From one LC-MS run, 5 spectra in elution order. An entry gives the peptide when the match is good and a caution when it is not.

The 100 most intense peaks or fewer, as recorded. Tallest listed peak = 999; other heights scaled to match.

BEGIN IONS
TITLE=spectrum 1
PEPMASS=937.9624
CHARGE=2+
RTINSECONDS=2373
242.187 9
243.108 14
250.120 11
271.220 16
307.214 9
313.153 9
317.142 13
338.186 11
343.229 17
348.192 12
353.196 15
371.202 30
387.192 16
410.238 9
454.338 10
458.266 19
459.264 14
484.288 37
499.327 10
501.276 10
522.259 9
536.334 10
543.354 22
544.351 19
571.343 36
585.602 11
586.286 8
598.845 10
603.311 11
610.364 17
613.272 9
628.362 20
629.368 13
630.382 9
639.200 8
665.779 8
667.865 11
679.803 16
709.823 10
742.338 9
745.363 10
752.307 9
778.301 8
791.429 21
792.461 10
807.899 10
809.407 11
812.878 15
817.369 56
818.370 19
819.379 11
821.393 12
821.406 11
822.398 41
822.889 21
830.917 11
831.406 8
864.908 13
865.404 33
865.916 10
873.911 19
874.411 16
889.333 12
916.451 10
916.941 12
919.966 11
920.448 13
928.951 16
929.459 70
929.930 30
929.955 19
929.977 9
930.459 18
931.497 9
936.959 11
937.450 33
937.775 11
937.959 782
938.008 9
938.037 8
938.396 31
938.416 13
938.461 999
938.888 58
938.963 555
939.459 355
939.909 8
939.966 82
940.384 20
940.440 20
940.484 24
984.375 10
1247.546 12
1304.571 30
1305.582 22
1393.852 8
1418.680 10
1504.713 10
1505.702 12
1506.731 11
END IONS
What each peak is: y3 (371.202), y4 (484.288), y9 (1247.546), y10 (1304.571), y13 2+ (817.369), y14 2+ (873.911), b2 (242.187), b3 (343.229), b4 (458.266), b5 (571.343), b6 (628.362), b7 (791.429), b12 (1504.713), b13 2+ (821.393), b14 2+ (864.908), y3-H2O (353.196), y14-NH3 2+ (865.404), b6-H2O (610.364), b13-NH3 2+ (812.878), prec-H2O 2+ (928.951), prec-NH3 2+ (929.459), prec 2+ (937.959), b6 isotope (629.368), y14 2+ isotope (874.411), prec-NH3 2+ isotope (929.955), prec-NH3 2+ 2nd isotope (930.459), y10 isotope (1305.582)
Best match: KITDLGYNC(cam)YYIHSK (75%)

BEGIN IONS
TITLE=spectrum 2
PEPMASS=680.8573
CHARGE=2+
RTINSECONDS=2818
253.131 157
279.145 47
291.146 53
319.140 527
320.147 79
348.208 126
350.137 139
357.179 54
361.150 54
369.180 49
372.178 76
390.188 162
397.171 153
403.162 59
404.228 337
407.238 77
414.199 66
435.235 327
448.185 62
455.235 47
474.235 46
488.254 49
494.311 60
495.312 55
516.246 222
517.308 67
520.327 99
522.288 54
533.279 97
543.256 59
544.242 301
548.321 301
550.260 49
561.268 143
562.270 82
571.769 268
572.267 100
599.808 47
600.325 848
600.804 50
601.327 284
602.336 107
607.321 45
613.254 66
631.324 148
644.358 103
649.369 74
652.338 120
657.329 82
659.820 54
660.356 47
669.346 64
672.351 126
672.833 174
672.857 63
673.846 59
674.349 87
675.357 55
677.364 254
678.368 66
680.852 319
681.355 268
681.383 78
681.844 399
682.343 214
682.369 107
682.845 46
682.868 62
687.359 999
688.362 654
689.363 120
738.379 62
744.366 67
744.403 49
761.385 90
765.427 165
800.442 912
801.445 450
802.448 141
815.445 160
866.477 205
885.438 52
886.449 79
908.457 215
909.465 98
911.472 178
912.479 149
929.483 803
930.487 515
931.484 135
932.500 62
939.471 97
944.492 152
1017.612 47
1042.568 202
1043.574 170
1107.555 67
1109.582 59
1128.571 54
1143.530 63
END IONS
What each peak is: y2 (253.131), y3 (390.188), y5 (600.325), y6 (687.359), y7 (800.442), y8 (929.483), y9 (1042.568), y11 2+ (607.321), b3 (319.140), b5 (561.268), b6 (674.349), b7 (761.385), y3-H2O (372.178), y6-H2O (669.346), y8-H2O (911.472), b5-H2O (543.256), b5-NH3 (544.242), b6-NH3 (657.329), b7-NH3 (744.366), a3 (291.146), prec-NH3 2+ (672.351), prec 2+ (680.852), internal NLE (357.179), internal GNLE (414.199), internal SPIH (435.235), b3 isotope (320.147), b5 isotope (562.270), y5 isotope (601.327), y5 2nd isotope (602.336), prec-NH3 2+ isotope (672.857), b6 isotope (675.357), prec 2+ isotope (681.355), y6 isotope (688.362), y6 2nd isotope (689.363), y7 isotope (801.445), y7 2nd isotope (802.448), y8-H2O isotope (912.479), y8 isotope (930.487), y8 2nd isotope (931.484), y9 isotope (1043.574)
Best match: FGNLEISPIHPH (99%)
Matched intensity: 61% | Peptide ends: one end was not made by the enzyme | Residues the ladder does not order: G2-N3, P8-I9, P11-H12

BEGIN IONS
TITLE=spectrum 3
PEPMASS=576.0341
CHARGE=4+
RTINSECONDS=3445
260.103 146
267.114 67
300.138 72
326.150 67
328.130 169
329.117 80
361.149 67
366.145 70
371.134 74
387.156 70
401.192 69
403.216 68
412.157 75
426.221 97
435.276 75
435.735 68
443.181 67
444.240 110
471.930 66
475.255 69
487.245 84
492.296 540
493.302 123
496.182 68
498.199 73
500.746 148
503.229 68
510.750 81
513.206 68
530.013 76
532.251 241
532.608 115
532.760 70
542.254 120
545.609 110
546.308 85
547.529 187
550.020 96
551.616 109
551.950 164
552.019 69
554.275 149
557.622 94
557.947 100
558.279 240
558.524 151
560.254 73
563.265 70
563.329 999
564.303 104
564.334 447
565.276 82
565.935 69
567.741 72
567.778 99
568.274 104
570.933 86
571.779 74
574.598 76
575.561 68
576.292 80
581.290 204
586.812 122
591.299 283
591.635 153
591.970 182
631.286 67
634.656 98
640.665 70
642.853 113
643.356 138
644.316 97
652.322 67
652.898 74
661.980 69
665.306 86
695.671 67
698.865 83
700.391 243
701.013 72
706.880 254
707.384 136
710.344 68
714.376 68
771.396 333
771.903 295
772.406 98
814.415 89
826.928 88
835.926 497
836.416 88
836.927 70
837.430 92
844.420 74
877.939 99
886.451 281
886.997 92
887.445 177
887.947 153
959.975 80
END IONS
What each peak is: y3 (435.276), y4 (492.296), y5 (563.329), y6 (700.391), y7 (886.451), y10 2+ (642.853), y11 2+ (706.880), y12 2+ (771.396), y13 2+ (835.926), y13 3+ (557.622), y14 3+ (591.299), y15 2+ (959.975), y18 4+ (558.279), b6 (631.286), y5-NH3 (546.308), y13-H2O 2+ (826.928), y14-NH3 2+ (877.939), b4-NH3 (366.145), b5-NH3 (513.206), prec-NH3 4+ (571.779), y4 isotope (493.302), y5 isotope (564.334), y14 3+ isotope (591.635), y14 3+ 2nd isotope (591.970), y10 2+ isotope (643.356), y11 2+ isotope (707.384), y12 2+ isotope (771.903), y12 2+ 2nd isotope (772.406)
Best match: ANT(-h2o)NFTEEQIREWHAGFLR (85%)
Matched intensity: 47% | Residues the ladder does not order: N2-N4, I10-E12, F17-R19

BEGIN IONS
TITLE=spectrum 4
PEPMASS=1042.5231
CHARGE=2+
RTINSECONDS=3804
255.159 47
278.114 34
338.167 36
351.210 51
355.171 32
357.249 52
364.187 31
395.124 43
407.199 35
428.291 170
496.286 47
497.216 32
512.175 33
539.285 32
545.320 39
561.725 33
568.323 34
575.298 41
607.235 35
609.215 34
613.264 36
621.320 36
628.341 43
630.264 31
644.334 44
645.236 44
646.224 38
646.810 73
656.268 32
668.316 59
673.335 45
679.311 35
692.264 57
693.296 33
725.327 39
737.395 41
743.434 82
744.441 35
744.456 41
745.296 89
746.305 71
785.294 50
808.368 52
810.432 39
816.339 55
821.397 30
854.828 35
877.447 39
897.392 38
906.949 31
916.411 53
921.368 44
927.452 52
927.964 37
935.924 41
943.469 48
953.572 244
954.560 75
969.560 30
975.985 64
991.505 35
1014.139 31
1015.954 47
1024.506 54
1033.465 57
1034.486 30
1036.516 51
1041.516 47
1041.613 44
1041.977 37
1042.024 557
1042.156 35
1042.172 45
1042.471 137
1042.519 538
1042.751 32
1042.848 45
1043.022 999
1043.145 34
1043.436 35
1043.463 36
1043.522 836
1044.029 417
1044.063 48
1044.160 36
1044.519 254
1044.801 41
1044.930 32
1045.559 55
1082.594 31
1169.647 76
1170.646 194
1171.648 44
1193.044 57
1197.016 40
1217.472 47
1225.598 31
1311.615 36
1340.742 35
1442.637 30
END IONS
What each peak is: y3 (357.249), y4 (428.291), y7 (743.434), y9 (953.572), y10 (1082.594), y11 (1169.647), y17 2+ (906.949), b6 (630.264), b7 (745.296), b14 (1442.637), b8-NH3 (785.294), b9-H2O (897.392), prec 2+ (1042.519), y7 isotope (744.441), b7 isotope (746.305), prec 2+ isotope (1043.022)
Best match: VTAENDN(deam)GLSEPLTVDAPIK (60%); VTAEN(deam)DNGLSEPLTVDAPIK (10%)
The doubt is over which residue is modified.

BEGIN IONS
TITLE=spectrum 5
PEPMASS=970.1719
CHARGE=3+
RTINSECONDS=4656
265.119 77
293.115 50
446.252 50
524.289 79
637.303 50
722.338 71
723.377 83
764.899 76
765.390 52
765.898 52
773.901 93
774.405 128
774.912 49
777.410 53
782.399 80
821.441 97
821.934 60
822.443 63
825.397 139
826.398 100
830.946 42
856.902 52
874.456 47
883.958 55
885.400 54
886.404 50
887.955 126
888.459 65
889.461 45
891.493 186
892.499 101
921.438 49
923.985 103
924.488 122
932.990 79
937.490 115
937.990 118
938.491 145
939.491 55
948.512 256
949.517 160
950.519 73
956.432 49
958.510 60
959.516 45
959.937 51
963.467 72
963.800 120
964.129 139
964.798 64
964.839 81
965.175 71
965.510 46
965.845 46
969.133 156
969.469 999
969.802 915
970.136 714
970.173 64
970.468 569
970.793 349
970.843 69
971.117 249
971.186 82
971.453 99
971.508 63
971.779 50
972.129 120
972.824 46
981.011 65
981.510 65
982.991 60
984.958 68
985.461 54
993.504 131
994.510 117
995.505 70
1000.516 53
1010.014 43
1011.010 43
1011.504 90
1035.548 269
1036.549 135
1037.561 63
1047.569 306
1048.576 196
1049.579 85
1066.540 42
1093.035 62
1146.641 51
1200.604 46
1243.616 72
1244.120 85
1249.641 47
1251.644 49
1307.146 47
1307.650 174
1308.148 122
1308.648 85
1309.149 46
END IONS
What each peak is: -
Best match: no peptide assigned

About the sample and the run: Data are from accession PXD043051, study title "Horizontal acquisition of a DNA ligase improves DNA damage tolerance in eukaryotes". The sample derives from Adineta vaga. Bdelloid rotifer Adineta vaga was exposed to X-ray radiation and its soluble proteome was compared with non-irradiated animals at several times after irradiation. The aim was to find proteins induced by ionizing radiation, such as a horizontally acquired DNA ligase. Experimental condition: material: whole animal soluble protein extract. Peptides were produced with trypsin as the protease. Data were collected on timsTOF Pro.